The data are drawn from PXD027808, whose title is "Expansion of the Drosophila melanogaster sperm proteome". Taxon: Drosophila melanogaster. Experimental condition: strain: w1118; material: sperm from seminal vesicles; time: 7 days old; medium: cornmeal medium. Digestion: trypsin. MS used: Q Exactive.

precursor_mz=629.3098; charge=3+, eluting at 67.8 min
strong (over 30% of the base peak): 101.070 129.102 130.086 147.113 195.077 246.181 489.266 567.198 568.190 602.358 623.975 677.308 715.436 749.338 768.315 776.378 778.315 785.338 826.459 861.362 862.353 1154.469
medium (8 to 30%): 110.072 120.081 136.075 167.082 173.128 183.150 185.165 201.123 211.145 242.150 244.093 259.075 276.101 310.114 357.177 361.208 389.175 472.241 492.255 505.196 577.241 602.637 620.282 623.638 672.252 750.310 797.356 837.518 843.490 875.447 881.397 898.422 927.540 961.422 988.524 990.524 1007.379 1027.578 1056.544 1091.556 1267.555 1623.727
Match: QM[+15.9949]GDHPITM[+15.9949]QLIQDVK (confident)
Mass error: +0.1 ppm
Explained intensity: 55%
Bond coverage: 9 of 15
Source protein: Dynein axonemal heavy chain 7 (Dhc36C, A0A6H2EJG3)
Protein positions: 802-817
Observed mass: 1884.908 Da
Order not fixed by the main ion series: Q1-M2, G3-T8
What each peak is: a1 at 101.070, immonium H at 110.072, y1-H2O at 129.102, y1-NH3 at 130.086, y1 at 147.113, internal-PI-CO at 183.150, internal-PI at 211.145, internal-QL at 242.150, internal-QD at 244.093, y2 at 246.181, b2-NH3 at 259.075, b2 at 276.101, internal-GDH at 310.114, internal-IQD at 357.177, y3 at 361.208, b7-H2O++ at 389.175, y4-NH3 at 472.241, y4 at 489.266, b5-H2O at 567.198, b5-NH3 at 568.190, b10-H2O++ at 577.241, y5 at 602.358, prec-NH3+++ at 623.638, y6 at 715.436, b7-NH3 at 778.315, y7-NH3 at 826.459, y7 at 843.490, y8 at 990.524, y9-CH4SO at 1027.578, b10-NH3 at 1154.469, b11-NH3 at 1267.555, b14-NH3 at 1623.727